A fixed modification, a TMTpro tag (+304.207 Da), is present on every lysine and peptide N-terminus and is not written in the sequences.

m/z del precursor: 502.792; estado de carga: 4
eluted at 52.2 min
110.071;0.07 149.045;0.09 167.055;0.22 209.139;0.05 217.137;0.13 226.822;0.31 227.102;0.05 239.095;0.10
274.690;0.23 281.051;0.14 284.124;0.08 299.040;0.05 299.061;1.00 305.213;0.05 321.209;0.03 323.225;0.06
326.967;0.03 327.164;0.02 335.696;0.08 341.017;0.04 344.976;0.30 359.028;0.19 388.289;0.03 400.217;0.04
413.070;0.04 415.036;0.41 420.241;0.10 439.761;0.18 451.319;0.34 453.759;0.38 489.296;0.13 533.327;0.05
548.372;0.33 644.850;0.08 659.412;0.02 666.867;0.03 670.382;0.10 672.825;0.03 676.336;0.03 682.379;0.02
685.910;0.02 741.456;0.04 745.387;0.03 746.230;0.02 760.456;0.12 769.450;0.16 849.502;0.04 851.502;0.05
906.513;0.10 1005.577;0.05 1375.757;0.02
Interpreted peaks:
| m/z | ion |
|---|---|
| 451.319 | y1 +K |
| 548.372 | y2 +P |
| 274.690 | y2++ |
| 420.241 | b1 +D |
| 533.327 | b2 +I |
| 670.382 | b3 +H |
| 335.696 | b3++ |
| 769.450 | b4 +V |
| 906.513 | b5 +H |
| 453.759 | b5++ |
| 1005.577 | b6 +V |
| 644.850 | b9++ +PEG |
| 760.456 | y5-NH3 |
| 741.456 | a4 |
| 284.124 | int(PEG) |
| 327.164 | int(GATP) |
| 110.071 | imm(H) |
| 305.213 | intact tag |
Call: DIHVHVPEGATPK
Probability: 95%
Also possible: none close
PTMs: only the fixed ones | Molecular formula: C78[13C]14H148N20[15N]4O25 | Explained intensity: 38% | Bonds covered: 9 of 12 | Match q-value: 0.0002 | Residues the ladder does not order: P7-G9, A10-T11

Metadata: The enzyme used for digestion was trypsin. MS/MS acquired on Orbitrap Fusion Lumos.